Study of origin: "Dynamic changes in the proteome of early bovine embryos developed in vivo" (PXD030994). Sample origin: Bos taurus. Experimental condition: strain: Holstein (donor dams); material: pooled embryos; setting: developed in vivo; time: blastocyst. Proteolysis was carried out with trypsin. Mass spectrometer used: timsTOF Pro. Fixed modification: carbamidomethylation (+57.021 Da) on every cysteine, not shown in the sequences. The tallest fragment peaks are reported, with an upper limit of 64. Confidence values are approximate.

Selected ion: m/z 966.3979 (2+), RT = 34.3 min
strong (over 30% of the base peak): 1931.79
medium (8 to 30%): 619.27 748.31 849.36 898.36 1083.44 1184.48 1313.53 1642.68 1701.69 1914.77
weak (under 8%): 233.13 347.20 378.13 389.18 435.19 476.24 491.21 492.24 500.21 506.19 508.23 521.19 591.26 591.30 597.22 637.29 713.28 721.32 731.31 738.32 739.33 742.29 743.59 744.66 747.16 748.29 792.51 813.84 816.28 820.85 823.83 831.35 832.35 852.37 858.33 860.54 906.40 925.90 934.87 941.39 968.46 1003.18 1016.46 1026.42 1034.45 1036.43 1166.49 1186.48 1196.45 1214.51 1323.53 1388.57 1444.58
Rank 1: TEM[Oxidation]IQETGQCFDEEAK (prob. 0.99)
PTMs: oxidation on M3; Molecular formula: C78H122N20O33S2; Monoisotopic mass: 1930.7925 Da; Error: -5.8 ppm; Explained intensity: 60%; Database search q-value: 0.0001; Protein's organism: Bos taurus; Measured neutral mass: 1930.781 Da
Peaks accounted for: b3 378.13, y4 476.24, b4 491.21, y5 591.26, b5 619.27, y6 738.32, b6 748.31, b7-H2O 831.35, b7 849.36, y7 898.36, b8 906.40, y8 1026.42, b9 1034.45, y9 1083.44, y10-H2O 1166.49, y10 1184.48, y11 1313.53, b11-H2O 1323.53, y14 1701.69, precursor 1931.79